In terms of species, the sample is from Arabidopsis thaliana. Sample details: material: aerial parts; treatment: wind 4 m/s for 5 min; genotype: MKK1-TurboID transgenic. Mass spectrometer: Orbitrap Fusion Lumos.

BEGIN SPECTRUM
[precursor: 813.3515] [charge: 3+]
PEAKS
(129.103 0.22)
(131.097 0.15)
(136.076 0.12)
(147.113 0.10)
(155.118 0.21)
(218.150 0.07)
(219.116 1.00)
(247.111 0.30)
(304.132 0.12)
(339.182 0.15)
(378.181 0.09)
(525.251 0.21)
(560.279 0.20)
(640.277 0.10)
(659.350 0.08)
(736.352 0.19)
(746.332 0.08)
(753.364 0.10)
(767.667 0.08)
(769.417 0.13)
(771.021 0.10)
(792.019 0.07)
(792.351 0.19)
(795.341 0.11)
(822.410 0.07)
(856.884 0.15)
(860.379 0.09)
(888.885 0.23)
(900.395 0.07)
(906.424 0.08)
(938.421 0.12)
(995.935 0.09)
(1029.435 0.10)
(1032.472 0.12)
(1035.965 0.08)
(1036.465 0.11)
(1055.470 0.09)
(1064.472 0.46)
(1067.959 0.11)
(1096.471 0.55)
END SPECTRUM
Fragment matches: 129.103 y1-H2O, 147.113 y1, 218.150 y2, 219.116 a2, 247.111 b2, 304.132 b3, 378.181 y3, 525.251 y4, 640.277 y5, 753.364 y6, 792.019 parent-CH4SO 3+, 792.351 parent-CH4SO 3+ isotope, 856.884 y15-CH4SO 2+, 860.379 y14 2+, 888.885 y15 2+, 900.395 y7, 906.424 y16-CH4SO 2+, 938.421 y16 2+, 995.935 y17 2+, 1029.435 y8, 1035.965 y19-CH4SO 2+, 1036.465 y19-CH4SO 2+ isotope, 1064.472 y20-CH4SO 2+, 1067.959 y19 2+, 1096.471 y20 2+
Suggested sequence: M[+15.9949]VGGSDVGGM[+15.9949]KETQEM[+15.9949]LDFC[+57.0215]AK 99%
Theoretical neutral mass: 2437.0270 Da
Precursor error: +2.3 ppm
Cleavages seen: 14 of 21
Neutral mass: 2437.033 Da
Order not fixed by the main ion series: M1-V2, G4-S5, G9-Q14